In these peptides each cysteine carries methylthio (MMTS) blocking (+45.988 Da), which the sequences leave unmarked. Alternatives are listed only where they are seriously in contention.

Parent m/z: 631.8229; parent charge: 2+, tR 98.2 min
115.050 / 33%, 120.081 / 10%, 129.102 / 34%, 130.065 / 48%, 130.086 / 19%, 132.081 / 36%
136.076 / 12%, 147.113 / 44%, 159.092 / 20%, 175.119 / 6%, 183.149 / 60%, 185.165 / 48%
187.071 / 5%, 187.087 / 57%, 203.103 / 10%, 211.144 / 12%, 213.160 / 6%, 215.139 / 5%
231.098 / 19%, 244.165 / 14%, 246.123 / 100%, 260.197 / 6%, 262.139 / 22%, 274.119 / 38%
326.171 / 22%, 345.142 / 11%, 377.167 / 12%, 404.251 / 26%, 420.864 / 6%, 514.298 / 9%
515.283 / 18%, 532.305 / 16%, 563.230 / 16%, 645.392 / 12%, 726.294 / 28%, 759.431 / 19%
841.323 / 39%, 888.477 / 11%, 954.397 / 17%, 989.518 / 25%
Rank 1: SWTENIQGSIK
Chance of being right: 99%
Mods: none; Formula: C55H87N15O19; Bond coverage: 8 of 10; Species: Homo sapiens; Measured neutral mass: 1261.631 Da; Order taken from the database: S1-W2, G8-S9
Peak assignments:
- y1-H2O, 129.102
- y1-NH3, 130.086
- y1, 147.113
- Imm-W, 159.092
- a2, 246.123
- y2, 260.197
- b2, 274.119
- int. TEN, 345.142
- y4, 404.251
- y5-H2O, 514.298
- y5-NH3, 515.283
- y5, 532.305
- y6, 645.392
- y7, 759.431
- y8, 888.477
- y9, 989.518

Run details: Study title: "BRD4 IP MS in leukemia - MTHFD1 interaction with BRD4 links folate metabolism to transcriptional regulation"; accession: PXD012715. organism=Homo sapiens. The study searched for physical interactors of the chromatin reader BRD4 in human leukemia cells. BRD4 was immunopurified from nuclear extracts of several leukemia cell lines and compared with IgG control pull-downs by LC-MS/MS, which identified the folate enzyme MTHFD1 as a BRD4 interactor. Proteins were digested with trypsin. Instrument used: Q Exactive. Fragmentation used: HCD.